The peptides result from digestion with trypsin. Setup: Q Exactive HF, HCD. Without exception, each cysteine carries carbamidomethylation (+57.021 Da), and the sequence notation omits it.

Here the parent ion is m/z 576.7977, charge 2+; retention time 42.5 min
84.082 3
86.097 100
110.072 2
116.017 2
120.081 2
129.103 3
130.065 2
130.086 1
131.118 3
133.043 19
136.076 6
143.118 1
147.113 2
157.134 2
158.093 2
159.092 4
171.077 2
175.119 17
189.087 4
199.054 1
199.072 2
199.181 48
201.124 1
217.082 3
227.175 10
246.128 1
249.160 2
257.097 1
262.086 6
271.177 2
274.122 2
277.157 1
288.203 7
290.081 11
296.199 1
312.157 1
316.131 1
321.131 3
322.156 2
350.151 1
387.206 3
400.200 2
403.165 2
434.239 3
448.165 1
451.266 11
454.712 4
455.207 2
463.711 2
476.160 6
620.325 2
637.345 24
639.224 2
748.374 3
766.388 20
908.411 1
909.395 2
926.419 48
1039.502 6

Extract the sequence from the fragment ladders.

Precursor m/z = 576.7977, charge = 2+, neutral mass = 1151.581 Da.

For the y series, read from the C-terminus and start from water plus a proton (19.018):
y1 175.119: +156.101 = R
y2 288.203: +113.084 = L/I
y3 451.266: +163.063 = Y
y4 637.345: +186.079 = W
y5 766.388: +129.043 = E
y6 926.419: +160.031 = C(+57.02)
y7 1039.502: +113.083 = L/I
Final y -> MH+: 113.09 = L/I

b series | from N-terminus | start H+ (1.007):
b2 227.175: +226.168 = maybe L/I + L/I
b3 387.206: +160.031 = C(+57.02)

LLCEWYLR, calculated mass 1151.580 Da, is the peptide that was matched. Note that the steps do not separate L from I.

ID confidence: 99%
Peak identities: 86.097 imm L/I; 926.419 y(6)+; 199.181 a(2)+; 637.345 y(4)+; 766.388 y(5)+; 133.043 imm C(cam); 175.119 y(1)+; 290.081 int(CE); 451.266 y(3)+; 227.175 b(2)+; 288.203 y(2)+; 1039.502 y(7)+; 476.160 int(CEW); 262.086 int(CE-CO); 136.076 imm Y; 159.092 imm W; 454.712 y(6)-H2O++; 434.239 y(3)-NH3+; 387.206 b(3)+; 748.374 y(5)-H2O+; 274.122 int(LC); 463.711 y(6)++; 271.177 y(2)-NH3+; 639.224 int(CEWY); 909.395 y(6)-NH3+; 158.093 y(1)-NH3+; 403.165 int(LCE); 322.156 int(WY-CO); 620.325 y(4)-NH3+; 249.160 int(YL-CO); 350.151 int(WY); 246.128 int(LC-CO); 316.131 int(EW); 277.157 int(YL); 908.411 y(6)-H2O+